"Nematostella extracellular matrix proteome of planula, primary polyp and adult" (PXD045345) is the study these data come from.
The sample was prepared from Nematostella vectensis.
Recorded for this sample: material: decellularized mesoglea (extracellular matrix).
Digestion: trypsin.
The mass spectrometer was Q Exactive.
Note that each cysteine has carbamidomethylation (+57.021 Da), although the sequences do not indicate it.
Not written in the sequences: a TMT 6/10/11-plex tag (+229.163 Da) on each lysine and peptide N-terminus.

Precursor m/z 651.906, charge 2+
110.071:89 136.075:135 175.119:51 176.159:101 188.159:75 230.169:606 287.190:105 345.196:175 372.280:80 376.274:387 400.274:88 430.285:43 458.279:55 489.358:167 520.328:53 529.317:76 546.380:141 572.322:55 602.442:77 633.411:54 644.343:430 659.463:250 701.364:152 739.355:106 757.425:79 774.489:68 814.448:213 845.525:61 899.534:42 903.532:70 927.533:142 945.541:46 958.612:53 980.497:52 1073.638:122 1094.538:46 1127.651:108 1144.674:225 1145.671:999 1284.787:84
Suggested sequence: GIEDLGLK
Match confidence: 50%
Runners-up: GLEDLGIK (50%)
Measured neutral mass: 1301.797 Da
Annotated peaks, assuming the first:
ion	m/z
y1	376.274
y2	489.358
y3	546.380
y4	659.463
y5	774.489
y6	903.532
b1	287.190
b2	400.274
b3	529.317
b4	644.343
b5	757.425
b6	814.448
b7	927.533
a2	372.280
a7	899.534
intact tag	230.169